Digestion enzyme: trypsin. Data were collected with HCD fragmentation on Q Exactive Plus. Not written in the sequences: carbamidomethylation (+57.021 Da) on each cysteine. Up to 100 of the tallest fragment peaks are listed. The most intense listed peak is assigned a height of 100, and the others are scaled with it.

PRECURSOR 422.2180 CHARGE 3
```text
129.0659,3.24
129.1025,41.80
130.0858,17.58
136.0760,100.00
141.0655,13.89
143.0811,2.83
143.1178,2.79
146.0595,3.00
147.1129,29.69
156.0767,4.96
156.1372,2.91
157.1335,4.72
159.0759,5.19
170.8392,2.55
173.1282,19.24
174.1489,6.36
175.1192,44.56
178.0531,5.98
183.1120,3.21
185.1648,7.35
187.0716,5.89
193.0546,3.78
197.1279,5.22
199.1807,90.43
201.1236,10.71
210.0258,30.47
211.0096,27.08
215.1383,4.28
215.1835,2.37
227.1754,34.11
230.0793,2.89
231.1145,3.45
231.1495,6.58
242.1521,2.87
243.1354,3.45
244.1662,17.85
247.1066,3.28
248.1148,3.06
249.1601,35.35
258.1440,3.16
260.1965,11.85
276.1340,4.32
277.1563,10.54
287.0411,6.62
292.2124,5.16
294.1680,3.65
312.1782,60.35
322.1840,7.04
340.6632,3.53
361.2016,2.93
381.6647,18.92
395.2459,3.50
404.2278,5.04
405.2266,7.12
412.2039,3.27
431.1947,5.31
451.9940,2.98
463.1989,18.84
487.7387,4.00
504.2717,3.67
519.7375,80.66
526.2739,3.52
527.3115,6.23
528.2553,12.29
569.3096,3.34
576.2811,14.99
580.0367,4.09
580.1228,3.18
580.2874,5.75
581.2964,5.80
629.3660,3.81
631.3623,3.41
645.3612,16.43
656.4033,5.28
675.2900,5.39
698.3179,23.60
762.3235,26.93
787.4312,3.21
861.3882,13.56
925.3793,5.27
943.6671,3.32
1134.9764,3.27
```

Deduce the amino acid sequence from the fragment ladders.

The precursor at m/z 422.2180 with charge 3+ has a neutral mass of 1263.632 Da.

Stepping through the y ions from the C-terminus, beginning from water plus a proton (19.018):
y1 175.1192: +156.1014 = R
y2 312.1782: +137.0590 = H
y4 528.2553: +216.0771 = a mass that would fit D + T, or E + S
y5 675.2900: +147.0347 = M(+15.99)
y6 762.3235: +87.0335 = S
y7 925.3793: +163.0558 = Y
Intact peptide (MH+) less the final y ion: 339.26 = a gap, not read here

Reading, N- to C-terminus: <339.26>YSM(+15.99)<216.0771>HR (unresolved stretches are given as masses).

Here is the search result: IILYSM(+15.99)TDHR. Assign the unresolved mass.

339.26 Da is IIL, whose residues add up to 339.252.
216.0771 Da is TD, whose residues add up to 216.075.
Total: 1263.628 Da calculated, 1263.632 Da from the precursor.

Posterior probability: 99%
Matched peaks:
immonium Y 136.0760
a2 199.1807
y8^2+ 519.7375
y2 312.1782
y1 175.1192
int LY-CO 249.1601
b2 227.1754
y6 762.3235
y6^2+ 381.6647
y7^2+ 463.1989
y9^2+ 576.2811
y7-CH4SO 861.3882
y4 528.2553
int LY 277.1563
y5 675.2900
y7-CH4SO^2+ 431.1947
y7 925.3793
y8-CH4SO^2+ 487.7387
y2-H2O 294.1680